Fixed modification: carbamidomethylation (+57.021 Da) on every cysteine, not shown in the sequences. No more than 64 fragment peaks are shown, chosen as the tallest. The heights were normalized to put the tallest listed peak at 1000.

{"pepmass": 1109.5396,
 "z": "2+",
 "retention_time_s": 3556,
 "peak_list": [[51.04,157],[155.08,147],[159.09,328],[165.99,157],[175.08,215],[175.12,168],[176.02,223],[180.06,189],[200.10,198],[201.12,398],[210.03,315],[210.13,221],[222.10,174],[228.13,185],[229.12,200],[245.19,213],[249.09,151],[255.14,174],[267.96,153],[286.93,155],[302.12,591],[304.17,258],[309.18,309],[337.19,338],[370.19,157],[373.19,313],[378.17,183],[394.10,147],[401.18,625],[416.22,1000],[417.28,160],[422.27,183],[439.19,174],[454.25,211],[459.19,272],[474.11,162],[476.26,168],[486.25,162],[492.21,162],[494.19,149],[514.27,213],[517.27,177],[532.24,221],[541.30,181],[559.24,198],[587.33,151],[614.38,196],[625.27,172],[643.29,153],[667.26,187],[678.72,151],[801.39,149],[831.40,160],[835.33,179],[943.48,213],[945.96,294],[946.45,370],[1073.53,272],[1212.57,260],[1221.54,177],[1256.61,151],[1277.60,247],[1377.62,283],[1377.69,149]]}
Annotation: y1 (175.12) | y4 (416.22) | y9 (943.48) | y13 (1377.62) | y18^2+ (945.96) | b2 (229.12) | y2-NH3 (255.14) | a2 (201.12)
Potential peptides:
1. EVVPGM(+15.99)VLTGM(+15.99)ELAEVDGSPR - low, 50%
2. AQPAPARAGSERGHGGGQGGGGER as its M+1 isotope - very low, 5%
3. another sequence or form - low, 45%
Precursor neutral mass: 2217.065 Da

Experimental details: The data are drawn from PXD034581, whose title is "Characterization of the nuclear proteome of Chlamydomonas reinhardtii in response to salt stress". Source species: Chlamydomonas reinhardtii. The sample: strain: CC-503 cw92 mt+; material: cells; extract: nuclear proteins; medium: TAP medium; time: 24 h. Protease: trypsin. Recorded on maXis.